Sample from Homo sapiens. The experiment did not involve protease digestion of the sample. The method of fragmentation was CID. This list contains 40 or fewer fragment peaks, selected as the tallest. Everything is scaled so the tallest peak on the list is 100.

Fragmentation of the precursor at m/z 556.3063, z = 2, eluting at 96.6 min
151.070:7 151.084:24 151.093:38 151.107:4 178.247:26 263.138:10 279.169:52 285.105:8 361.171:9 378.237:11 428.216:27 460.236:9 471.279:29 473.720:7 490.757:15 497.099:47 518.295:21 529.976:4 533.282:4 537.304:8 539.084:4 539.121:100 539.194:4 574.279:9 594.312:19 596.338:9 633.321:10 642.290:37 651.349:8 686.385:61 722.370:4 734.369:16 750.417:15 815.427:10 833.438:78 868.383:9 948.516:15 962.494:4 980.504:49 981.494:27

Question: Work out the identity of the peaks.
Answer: 279.169 y2 +FL; 378.237 y3 +V; 594.312 y5 +DT; 722.370 y6 +Q; 518.295 b4; 633.321 b5 +D; 734.369 b6 +T; 833.438 b7 +V; 980.504 b8 +F; 981.494 y8-NH3; 815.427 b7-H2O; 962.494 b8-H2O

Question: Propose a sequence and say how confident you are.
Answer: LYLQDTVFL 99%

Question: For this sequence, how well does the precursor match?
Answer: Calculated m/z 556.3053 implies an error of +1.7 ppm.

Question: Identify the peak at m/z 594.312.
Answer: m/z 594.312 is identified as y5, representing the last 5 residues (DTVFL), charge 1+.